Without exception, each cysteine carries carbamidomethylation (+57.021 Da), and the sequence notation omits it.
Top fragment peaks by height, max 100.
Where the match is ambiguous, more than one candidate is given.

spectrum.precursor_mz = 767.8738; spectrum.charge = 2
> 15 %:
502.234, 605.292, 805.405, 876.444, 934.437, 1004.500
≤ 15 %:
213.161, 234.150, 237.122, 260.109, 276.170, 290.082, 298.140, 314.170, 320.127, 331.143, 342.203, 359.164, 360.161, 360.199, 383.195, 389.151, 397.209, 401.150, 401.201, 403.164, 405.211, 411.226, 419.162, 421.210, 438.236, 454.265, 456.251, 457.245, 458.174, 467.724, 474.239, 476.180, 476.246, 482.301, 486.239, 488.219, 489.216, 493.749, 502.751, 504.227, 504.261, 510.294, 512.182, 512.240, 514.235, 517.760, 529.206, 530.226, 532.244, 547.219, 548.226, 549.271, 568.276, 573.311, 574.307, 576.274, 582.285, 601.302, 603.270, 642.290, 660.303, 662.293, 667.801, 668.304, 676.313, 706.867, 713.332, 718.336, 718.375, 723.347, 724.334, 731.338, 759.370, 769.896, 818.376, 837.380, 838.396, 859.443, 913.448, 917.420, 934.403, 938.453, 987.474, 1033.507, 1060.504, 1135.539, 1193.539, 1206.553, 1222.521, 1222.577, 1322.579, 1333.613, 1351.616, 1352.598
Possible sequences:
1. VIECVPNFSEGQR - 99%
Formula: C65H103N19O22S | Share of listed intensity explained: 34% | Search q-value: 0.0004 | Measured neutral mass: 1533.733 Da | Order not shown by the fragments: S9-E10, G11-R13
Explained peaks: b2 = 213.161, b3 = 342.203, y3 = 360.199, int ECV = 389.151, int IEC = 403.164, y8²⁺ = 467.724, a4 = 474.239, b4 = 502.234, a5 = 573.311, y5 = 576.274, b5 = 601.302, y12²⁺ = 718.336, y6 = 723.347, y7 = 837.380, y8-NH3 = 917.420, y8 = 934.437, y9 = 1033.507, y10 = 1193.539, y11 = 1322.579
Probably co-isolated: ALESMQASLEAETR [z=2] - b3 = 314.170, b4 = 401.201, y3 = 405.211, y4 = 476.246, b5 = 532.244, y5 = 605.292, b6 = 660.303, y6 = 718.375, b7 = 731.338, y7 = 805.405, b8 = 818.376, y8 = 876.444, y9 = 1004.500, b10 = 1060.504, y10 = 1135.539, y11 = 1222.577, y12 = 1351.616

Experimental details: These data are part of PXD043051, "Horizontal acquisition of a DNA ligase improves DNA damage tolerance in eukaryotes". The sample comes from Adineta vaga. Digestion: trypsin. MS used: timsTOF Pro.